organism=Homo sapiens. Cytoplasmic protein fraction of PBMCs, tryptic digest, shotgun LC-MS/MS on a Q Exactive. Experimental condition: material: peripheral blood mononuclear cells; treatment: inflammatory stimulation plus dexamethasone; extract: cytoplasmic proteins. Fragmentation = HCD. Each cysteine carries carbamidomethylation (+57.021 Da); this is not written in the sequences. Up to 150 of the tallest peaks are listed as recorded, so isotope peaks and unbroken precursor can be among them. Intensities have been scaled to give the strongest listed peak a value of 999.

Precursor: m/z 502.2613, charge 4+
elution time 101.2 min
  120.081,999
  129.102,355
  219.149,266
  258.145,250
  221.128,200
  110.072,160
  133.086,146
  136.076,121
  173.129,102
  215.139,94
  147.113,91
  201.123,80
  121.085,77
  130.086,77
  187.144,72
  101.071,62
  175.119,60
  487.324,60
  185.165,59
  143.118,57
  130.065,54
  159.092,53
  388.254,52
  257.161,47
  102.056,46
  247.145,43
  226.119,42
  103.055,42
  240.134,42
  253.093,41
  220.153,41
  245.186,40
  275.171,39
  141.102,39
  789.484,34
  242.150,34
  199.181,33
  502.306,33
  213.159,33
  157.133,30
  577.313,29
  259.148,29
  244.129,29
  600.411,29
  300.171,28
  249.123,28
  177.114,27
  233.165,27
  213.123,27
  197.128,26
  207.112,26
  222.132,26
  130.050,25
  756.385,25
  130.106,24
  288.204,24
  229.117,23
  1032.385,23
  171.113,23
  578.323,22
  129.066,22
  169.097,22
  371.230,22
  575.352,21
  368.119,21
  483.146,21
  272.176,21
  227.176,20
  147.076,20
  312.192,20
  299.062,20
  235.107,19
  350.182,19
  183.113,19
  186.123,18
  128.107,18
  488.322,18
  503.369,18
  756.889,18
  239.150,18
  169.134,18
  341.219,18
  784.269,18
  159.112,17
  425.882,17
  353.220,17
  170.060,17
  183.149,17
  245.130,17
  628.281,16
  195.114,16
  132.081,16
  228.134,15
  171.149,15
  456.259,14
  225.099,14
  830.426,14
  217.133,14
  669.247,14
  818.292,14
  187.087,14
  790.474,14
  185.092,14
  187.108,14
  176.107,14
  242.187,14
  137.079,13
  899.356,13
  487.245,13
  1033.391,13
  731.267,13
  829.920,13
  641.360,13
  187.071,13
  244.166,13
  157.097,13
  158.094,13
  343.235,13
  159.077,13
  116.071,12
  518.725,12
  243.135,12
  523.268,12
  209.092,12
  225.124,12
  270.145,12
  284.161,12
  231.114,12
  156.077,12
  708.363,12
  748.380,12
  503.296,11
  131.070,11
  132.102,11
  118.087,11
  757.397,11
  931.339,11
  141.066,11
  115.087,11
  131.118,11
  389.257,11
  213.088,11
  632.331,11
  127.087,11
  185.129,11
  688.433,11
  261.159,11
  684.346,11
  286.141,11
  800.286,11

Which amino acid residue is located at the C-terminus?
Lysine, i.e. K.

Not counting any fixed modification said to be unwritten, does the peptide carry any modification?
Modifications to report: none.

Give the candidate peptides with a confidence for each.
FVTFDDHDSVDKIVIQK
Match probability: 99%

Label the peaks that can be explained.
mz,ion
101.071,immonium Q
110.072,immonium H
120.081,immonium F
121.085,immonium F M+1
129.102,y_1-H2O+
130.086,y_1-NH3+
147.113,y_1+
159.112,int(SV-CO)
169.097,int(SV-H2O)
173.129,int(VT-CO)
183.113,int(VT-H2O)
185.165,int(IV-CO)
187.108,int(SV)
201.123,int(VT)
213.159,int(IV)
219.149,a_2+
220.153,a_2+ M+1
221.128,int(TF-CO)
222.132,int(TF-CO) M+1
225.099,int(DH-CO)
231.114,int(TF-H2O)
242.150,int(IQ)
242.187,int(KI)
244.129,int(DK)
244.166,y_4++
247.145,b_2+
249.123,int(TF)
253.093,int(DH)
257.161,y_2-H2O+
258.145,y_2-NH3+
259.148,y_2-NH3+ M+1
275.171,y_2+
341.219,int(VIQ)
368.119,int(DDH)
371.230,y_3-NH3+
388.254,y_3+
389.257,y_3+ M+1
483.146,int(DDHD)
487.324,y_4+
600.411,y_5+
641.360,y_11++
756.385,y_13++
756.889,y_13++ M+1
757.397,y_13++ M+2
829.920,y_14++
830.426,y_14++ M+1

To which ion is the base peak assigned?
That's immonium F at m/z 120.081, in other words the immonium ion of phenylalanine.

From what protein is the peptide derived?
Heterogeneous nuclear ribonucleoprotein A1 (HNRNPA1, P09651), residues 150 to 166 (shared; other genes: 2).